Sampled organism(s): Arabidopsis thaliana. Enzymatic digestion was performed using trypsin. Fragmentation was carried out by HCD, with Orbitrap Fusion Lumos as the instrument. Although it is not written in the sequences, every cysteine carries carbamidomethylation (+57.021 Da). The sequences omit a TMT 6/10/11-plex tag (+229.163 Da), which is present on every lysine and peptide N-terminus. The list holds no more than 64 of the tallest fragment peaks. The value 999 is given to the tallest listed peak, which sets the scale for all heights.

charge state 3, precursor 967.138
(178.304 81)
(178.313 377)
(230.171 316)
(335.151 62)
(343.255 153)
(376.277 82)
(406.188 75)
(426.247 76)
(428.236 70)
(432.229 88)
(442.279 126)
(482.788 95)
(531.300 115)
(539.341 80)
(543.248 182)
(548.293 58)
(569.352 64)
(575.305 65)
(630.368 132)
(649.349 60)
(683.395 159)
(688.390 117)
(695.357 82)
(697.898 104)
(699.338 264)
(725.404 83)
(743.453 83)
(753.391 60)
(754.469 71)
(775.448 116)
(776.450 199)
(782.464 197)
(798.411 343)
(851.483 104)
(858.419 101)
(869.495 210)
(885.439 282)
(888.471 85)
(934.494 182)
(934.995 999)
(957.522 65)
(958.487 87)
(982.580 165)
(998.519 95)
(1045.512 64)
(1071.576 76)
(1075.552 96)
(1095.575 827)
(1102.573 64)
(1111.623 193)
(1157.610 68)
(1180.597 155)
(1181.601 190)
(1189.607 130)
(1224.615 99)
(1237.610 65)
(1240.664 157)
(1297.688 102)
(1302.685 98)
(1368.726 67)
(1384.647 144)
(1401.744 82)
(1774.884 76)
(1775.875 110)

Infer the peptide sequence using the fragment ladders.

The precursor is at m/z 967.138, its charge is 3+, and its neutral mass is 2898.392 Da.

Take water plus a proton (19.018) as the start and read the y series from the C-terminus:
y2 335.151: +316.133 = a gap that fits C(+57.02) + R (order open)
y3 406.188: +71.037 = A
y4 543.248: +137.060 = H
y? 699.338: +156.090 = a gap that fits R, or G + V (order open)
y? 798.411: +99.073 = V
y? 885.439: +87.028 = S
y? 998.519: +113.080 = L/I
y? 1095.575: +97.056 = P
y? 1224.615: +129.040 = E
y? 1384.647: +160.032 = C(+57.02)
MH+ - last y ion: 1514.75 = unidentified residues

b series (read from the N-terminus; start 1.007, a proton):
b1 343.255: +342.248 = L/I with the terminal +229.16
b3 569.352: +226.097 = a gap that fits E + P (order open)
b4 683.395: +114.043 = N
b5 782.464: +99.069 = V
b6 869.495: +87.031 = S
b7 982.580: +113.085 = L/I
b8 1111.623: +129.043 = E
b9 1240.664: +129.041 = E
b10 1297.688: +57.024 = G
b11 1368.726: +71.038 = A

Between the cleavages of b 1368.726 and y 1384.647, by the precursor mass: 147.03 = M(+15.99)

That gives L{226.097}NVSLEEGAM(ox)CEPLSV{156.090}HA{316.133}; these steps do not settle the rest. L = Leu or Ile.

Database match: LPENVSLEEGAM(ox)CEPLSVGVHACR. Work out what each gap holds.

Gap 226.097 -> PE (226.095)
Gap 156.090 -> GV (156.090)
Gap 316.133 -> C(cam)R (316.132)
Peptide mass: 2898.388 Da (calculated).

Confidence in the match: secure
Matched peaks: 1095.575: y10, 798.411: y7, 230.171: intact tag, 885.439: y8, 699.338: y6, 869.495: b6, 782.464: b5, 1111.623: b8, 543.248: y4, 982.580: b7, 683.395: b4, 1240.664: b9, 343.255: b1, 1384.647: y12, 851.483: b6-H2O, 1297.688: b10, 1224.615: y11, 998.519: y9, 406.188: y3, 754.469: a5, 1368.726: b11, 569.352: b3, 335.151: y2, 548.293: y10++
Likely also present: DSVVLSGGPDYAVPLGR (2+), giving 432.229: b2, 442.279: y4, 531.300: b3, 630.368: b4, 743.453: b5, 775.448: y7